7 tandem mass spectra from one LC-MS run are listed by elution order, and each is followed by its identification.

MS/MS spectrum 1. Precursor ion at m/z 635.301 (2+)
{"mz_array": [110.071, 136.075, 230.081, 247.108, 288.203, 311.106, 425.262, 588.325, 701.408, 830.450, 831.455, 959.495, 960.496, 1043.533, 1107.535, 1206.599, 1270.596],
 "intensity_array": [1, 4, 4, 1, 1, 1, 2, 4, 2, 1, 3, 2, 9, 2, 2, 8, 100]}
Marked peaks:
m/z 288.203: y2
m/z 425.262: y3
m/z 588.325: y4
m/z 701.408: y5
m/z 830.450: y6
m/z 959.495: y7
m/z 311.106: b2
m/z 247.108: b2-CH4SO
m/z 110.071: imm. H
m/z 136.075: imm. Y
Peptide: YM(ox)EEIYHRI
Confidence: high, 90%
Could also be: none
Species: Homo sapiens

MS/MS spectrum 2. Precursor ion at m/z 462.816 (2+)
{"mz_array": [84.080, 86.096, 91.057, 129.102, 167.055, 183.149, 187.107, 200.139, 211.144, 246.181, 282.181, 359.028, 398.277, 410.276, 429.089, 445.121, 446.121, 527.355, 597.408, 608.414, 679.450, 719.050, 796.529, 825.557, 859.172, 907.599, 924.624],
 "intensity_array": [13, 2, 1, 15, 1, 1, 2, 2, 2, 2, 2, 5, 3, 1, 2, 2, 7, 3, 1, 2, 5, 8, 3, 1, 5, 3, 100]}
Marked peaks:
m/z 246.181: y2
m/z 527.355: y5
m/z 796.529: y8
m/z 398.277: b4
m/z 608.414: b6
m/z 679.450: b7
m/z 282.181: b3-NH3
m/z 924.624: parent
m/z 84.080: imm. K-NH3
m/z 86.096: imm. L/I
Peptide: KGIVPLAKV
Confidence: high, 90%
Could also be: none
Species: Homo sapiens

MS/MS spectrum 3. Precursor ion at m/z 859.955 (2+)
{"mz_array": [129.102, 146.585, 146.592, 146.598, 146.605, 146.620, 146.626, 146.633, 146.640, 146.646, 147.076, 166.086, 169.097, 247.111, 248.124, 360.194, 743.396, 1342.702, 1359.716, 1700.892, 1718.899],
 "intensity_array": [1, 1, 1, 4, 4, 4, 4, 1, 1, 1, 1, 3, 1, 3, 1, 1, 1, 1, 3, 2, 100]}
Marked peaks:
m/z 147.076: y1
m/z 248.124: y2
m/z 1359.716: y13
m/z 247.111: b2
m/z 360.194: b3
m/z 1718.899: parent
Peptide: VM(ox)LPAIKTESGLSQTQ
Confidence: high, 90%
Could also be: none
Species: Homo sapiens

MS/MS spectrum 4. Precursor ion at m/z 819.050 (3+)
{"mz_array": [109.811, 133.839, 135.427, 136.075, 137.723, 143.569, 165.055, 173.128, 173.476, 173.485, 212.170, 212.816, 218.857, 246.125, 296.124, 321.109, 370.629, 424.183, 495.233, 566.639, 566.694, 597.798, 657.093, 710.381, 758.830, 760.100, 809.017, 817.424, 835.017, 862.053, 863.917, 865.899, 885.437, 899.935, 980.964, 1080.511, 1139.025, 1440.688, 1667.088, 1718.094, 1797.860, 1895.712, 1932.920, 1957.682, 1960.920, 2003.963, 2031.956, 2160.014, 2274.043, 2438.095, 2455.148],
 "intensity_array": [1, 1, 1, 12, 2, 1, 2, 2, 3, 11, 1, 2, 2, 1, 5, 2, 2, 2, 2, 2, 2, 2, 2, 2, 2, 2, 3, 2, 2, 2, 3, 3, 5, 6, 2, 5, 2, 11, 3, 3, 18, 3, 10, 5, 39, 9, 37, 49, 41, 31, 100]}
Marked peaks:
m/z 296.124: y2
m/z 424.183: y3
m/z 1440.688: b11
m/z 863.917: b15^2+
m/z 1797.860: b16
m/z 1960.920: b17
m/z 980.964: b17^2+
m/z 2031.956: b18
m/z 2160.014: b19
m/z 1080.511: b19^2+
m/z 2274.043: b20
m/z 173.128: a2
m/z 1932.920: a17
m/z 2003.963: a18
m/z 136.075: imm. Y
Peptide: SLYEPRYRPYDGAASAYAQNY
Confidence: high, 90%
Could also be: none
Species: Homo sapiens

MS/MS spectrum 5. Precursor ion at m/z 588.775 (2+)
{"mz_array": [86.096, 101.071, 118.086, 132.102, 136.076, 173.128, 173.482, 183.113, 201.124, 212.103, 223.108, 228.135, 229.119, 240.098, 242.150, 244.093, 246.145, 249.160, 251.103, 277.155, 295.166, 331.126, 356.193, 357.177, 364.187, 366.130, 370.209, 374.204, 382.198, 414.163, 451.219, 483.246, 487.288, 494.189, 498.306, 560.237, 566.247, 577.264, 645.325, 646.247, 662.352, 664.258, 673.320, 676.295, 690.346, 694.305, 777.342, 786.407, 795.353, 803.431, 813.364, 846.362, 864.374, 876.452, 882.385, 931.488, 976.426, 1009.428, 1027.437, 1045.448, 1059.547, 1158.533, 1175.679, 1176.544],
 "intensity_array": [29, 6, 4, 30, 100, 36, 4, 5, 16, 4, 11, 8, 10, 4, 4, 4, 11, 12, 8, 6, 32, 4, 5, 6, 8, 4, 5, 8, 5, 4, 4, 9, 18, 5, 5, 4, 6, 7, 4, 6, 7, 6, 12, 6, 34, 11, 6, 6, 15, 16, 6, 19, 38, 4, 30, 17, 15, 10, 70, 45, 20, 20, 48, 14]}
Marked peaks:
m/z 132.102: y1
m/z 295.166: y2
m/z 382.198: y3
m/z 483.246: y4
m/z 813.364: y7
m/z 976.426: y8
m/z 201.124: b2
m/z 364.187: b3
m/z 451.219: b4
m/z 566.247: b5
m/z 694.305: b6
m/z 795.353: b7
m/z 882.385: b8
m/z 1045.448: b9
m/z 183.113: b2-H2O
m/z 676.295: b6-H2O
m/z 777.342: b7-H2O
m/z 864.374: b8-H2O
m/z 1027.437: b9-H2O
m/z 173.128: a2
m/z 1176.544: parent
m/z 223.108: internal YS-CO
m/z 244.093: internal DQ
m/z 251.103: internal YS
m/z 331.126: internal SDQ
m/z 366.130: internal YSD
m/z 494.189: internal YSDQ
m/z 86.096: imm. L/I
m/z 101.071: imm. Q
m/z 136.076: imm. Y
Peptide: SLYSDQTSYL
Confidence: very high, 99%
Could also be: none
Species: Homo sapiens
Looks chimeric with: YIENGIIQQV, 2+, precursor 588.82. Ions: y1 118.086, y2 246.145, b2 277.155, y3 374.204, y4 487.288, b5 577.264, b6 690.346, b7 803.431, b8 931.488, b9 1059.547

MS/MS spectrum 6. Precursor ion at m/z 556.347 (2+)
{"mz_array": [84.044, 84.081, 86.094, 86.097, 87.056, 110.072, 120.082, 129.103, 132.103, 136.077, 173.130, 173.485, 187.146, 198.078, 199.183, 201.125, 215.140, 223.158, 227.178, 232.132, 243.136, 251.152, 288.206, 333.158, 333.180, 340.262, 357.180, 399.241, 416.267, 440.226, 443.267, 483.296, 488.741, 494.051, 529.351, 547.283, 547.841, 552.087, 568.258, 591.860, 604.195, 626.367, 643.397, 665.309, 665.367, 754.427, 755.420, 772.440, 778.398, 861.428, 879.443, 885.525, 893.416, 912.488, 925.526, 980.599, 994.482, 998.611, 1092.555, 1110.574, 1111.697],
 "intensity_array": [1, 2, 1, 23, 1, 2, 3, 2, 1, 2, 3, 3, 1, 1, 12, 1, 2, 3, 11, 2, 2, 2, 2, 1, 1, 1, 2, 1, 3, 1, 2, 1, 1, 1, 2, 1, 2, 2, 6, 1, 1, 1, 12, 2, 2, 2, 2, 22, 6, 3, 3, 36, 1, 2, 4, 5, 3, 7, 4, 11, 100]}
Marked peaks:
m/z 132.103: y1
m/z 288.206: y2
m/z 416.267: y3
m/z 529.351: y4
m/z 643.397: y5
m/z 772.440: y6
m/z 885.525: y7
m/z 443.267: y7^2+
m/z 998.611: y8
m/z 227.178: b2
m/z 340.262: b3
m/z 980.599: b8
m/z 399.241: y3-NH3
m/z 626.367: y5-NH3
m/z 754.427: y6-H2O
m/z 199.183: a2
m/z 547.841: parent-NH3^2+
m/z 1111.697: parent
m/z 215.140: internal LE-CO
m/z 243.136: internal LE
m/z 357.180: internal LEN
m/z 84.044: imm. E-H2O
m/z 86.097: imm. L/I
m/z 87.056: imm. N
Peptide: LLLENIQRL
Confidence: very high, 99%
Could also be: none
Species: Homo sapiens

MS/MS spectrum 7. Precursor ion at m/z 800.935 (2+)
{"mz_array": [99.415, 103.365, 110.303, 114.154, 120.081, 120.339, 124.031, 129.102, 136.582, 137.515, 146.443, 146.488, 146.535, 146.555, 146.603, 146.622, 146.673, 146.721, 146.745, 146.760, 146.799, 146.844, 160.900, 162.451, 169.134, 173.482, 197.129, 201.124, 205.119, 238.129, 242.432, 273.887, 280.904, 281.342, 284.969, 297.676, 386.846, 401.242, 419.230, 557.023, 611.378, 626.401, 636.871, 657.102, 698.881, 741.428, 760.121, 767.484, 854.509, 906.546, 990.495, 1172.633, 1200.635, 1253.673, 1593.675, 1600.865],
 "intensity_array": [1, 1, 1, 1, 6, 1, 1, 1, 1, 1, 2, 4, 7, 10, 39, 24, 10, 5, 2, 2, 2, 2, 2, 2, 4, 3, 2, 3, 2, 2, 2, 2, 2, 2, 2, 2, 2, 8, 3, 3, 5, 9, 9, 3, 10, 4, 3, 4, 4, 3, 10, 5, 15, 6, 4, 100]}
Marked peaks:
m/z 205.119: y2
m/z 401.242: y4
m/z 611.378: y6
m/z 767.484: y7
m/z 1253.673: y11
m/z 201.124: b2
m/z 990.495: b8
m/z 1200.635: b10
m/z 698.881: b12^2+
m/z 1172.633: a10
m/z 1600.865: parent
m/z 120.081: imm. F
Peptide: VTFDEELRPLPVSV
Confidence: high, 90%
Could also be: none
Species: Homo sapiens

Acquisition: The sample was prepared from Homo sapiens. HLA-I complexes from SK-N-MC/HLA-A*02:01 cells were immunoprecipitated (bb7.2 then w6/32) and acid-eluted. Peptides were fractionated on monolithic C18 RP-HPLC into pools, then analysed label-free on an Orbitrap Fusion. Conditions of this sample: run type: fraction series; strain: SK-N-MC expressing HLA-A*02:01; material: cells; health: Ewing sarcoma; treatment: untreated; extract: HLA class I peptides (bb7.2 immunoprecipitation); fraction: 10. Which protease was used? None; the peptides were measured undigested. Data acquired on Orbitrap Fusion.